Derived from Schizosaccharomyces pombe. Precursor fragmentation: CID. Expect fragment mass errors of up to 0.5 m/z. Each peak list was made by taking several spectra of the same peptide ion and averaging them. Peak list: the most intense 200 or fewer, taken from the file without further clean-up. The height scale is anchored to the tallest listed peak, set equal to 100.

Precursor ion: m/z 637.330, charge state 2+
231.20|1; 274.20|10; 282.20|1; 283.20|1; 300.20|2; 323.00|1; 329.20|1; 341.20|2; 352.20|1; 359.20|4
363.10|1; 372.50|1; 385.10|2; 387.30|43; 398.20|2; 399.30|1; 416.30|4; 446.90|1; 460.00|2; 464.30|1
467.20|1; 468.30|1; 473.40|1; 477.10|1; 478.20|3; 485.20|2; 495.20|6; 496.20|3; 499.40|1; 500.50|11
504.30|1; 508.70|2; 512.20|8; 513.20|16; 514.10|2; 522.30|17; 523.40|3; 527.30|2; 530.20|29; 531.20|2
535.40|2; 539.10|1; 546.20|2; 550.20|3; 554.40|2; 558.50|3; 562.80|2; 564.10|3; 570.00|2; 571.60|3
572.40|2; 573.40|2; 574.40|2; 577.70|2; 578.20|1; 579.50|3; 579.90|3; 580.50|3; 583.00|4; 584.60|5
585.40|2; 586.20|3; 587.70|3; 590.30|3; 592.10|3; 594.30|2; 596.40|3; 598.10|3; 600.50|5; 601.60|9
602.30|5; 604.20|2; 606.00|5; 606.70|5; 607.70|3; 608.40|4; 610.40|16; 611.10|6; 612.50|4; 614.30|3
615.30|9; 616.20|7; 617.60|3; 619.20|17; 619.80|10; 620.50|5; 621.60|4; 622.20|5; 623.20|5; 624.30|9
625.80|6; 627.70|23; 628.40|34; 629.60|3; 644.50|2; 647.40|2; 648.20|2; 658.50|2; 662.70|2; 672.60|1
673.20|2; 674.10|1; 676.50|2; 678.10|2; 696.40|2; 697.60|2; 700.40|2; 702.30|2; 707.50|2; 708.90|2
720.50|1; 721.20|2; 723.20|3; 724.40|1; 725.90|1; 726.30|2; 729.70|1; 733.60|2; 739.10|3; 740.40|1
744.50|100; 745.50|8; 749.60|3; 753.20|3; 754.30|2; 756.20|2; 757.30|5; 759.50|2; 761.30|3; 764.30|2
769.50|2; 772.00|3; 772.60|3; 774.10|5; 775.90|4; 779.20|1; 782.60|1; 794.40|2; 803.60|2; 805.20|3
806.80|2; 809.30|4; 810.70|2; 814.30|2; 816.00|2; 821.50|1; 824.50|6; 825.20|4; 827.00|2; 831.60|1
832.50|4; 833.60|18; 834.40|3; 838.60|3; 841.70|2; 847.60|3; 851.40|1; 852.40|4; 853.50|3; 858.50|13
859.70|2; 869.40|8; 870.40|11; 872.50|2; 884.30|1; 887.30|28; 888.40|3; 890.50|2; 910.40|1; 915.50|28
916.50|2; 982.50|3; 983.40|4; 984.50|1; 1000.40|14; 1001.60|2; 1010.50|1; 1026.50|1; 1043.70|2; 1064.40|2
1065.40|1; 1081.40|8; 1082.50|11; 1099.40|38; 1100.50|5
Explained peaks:
274.20 → y2
387.30 → y3
500.50 → y4
744.50 → y6
858.50 → y7
915.50 → y8
522.30 → y9^2+
359.20 → b3
416.30 → b4
530.20 → b5
887.30 → b8
1000.40 → b9
1099.40 → b10
341.20 → b3-18
398.20 → b4-18
512.20 → b5-18
513.20 → b5-17
757.30 → b7-17
869.40 → b8-18
870.40 → b8-17
982.50 → b9-18
1081.40 → b10-18
1082.50 → b10-17
628.40 → p-18^2+
514.10 → b5-17 iso1
531.20 → b5 iso1
745.50 → y6 iso1
888.40 → b8 iso1
916.50 → y8 iso1
1001.60 → b9 iso1
1100.50 → b10 iso1
Proposed peptide: DDQGNPFILVR - 0.99
Calculated monoisotopic mass: 1272.6463 Da
Protein match: T-complex protein 1 subunit epsilon (cct5, Q9UTM4)
Residues: 12-22
Species: Schizosaccharomyces pombe
Order not fixed by the main ion series: P6-F7